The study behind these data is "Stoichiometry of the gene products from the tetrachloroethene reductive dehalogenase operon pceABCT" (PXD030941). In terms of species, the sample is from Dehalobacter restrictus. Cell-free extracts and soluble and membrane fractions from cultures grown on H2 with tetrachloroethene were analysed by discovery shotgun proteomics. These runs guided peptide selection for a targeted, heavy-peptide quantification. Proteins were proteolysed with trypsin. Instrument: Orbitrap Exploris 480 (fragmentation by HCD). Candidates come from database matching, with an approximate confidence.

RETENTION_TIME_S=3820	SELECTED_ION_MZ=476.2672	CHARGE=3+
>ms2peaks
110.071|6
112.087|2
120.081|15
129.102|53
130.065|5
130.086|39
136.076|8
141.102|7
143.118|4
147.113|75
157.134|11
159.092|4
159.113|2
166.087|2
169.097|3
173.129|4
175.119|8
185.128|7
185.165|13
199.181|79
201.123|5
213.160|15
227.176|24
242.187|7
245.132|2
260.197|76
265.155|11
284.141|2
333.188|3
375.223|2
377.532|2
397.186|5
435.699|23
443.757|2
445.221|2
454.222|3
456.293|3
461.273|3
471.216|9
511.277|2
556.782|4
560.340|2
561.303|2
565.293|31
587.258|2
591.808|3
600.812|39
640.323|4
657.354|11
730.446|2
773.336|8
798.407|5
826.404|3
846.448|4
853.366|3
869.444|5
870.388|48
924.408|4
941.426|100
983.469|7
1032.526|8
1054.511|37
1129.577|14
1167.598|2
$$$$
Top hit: IIAPWREWDIK 99%
Molecular formula: C69H103N17O16; Calculated monoisotopic mass: 1425.7769 Da; Precursor mass error: +2.0 ppm; Matched intensity: 63%; Protein match: Argininosuccinate synthase (argG, A0A857DFM7); Position in protein: 139-149; Organism: Dehalobacter restrictus; Measured neutral mass: 1425.780 Da
Assigned peaks: 112.087: R-17 immonium; 129.102: y1-18; 130.086: y1-17; 141.102: int(AP-28); 147.113: y1; 157.134: int(IA-28); 159.092: W immonium; 169.097: int(AP); 185.128: int(IA); 199.181: a2; 227.176: b2; 242.187: y2-18; 260.197: y2; 284.141: int(PW); 375.223: y3; 511.277: int(APWR); 556.782: y8-17^2; 561.303: y4; 565.293: y8^2; 587.258: int(REWD); 591.808: y9-18^2; 600.812: y9^2; 657.354: y10^2; 846.448: y6; 870.388: int(PWREWD); 1032.526: y7; 1129.577: y8; 1167.598: b9